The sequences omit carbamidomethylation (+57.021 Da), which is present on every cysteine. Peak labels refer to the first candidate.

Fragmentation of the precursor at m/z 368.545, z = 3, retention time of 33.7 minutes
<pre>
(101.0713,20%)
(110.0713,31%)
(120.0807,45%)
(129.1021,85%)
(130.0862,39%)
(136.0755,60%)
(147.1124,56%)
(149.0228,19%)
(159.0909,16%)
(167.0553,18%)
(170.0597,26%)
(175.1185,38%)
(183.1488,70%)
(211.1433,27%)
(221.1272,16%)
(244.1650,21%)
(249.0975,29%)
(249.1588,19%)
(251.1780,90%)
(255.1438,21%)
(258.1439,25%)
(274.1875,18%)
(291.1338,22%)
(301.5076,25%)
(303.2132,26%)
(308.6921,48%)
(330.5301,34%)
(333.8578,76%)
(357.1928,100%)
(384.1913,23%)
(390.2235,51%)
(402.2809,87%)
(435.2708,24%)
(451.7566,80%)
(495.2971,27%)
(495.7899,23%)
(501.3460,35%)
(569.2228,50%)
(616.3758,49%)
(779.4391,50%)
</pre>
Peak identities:
y4++	251.1780
y3	402.2809
y1-H2O	129.1021
imm. Y	136.0755
y1	147.1124
y6++	390.2235
y6	779.4391
y5	616.3758
y5++	308.6921
y1-NH3	130.0862
y4	501.3460
y8+++	330.5301
y2	303.2132
Sequences that fit:
* NPIYDVVRK: firm
Modifications: none
Monoisotopic mass: 1102.6135 Da
Explained intensity: 44%
Bonds covered: 7 of 8
Protein match: Regulator of G-protein signaling 22 (RGS22, Q8NE09)
Species: Homo sapiens
Measured neutral mass: 1102.613 Da
Order taken from the database: P2-I3

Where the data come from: Sample species: Homo sapiens. Recorded for this sample: material: ejaculated spermatozoa. Digestion was done with trypsin. Fragmentation method: HCD.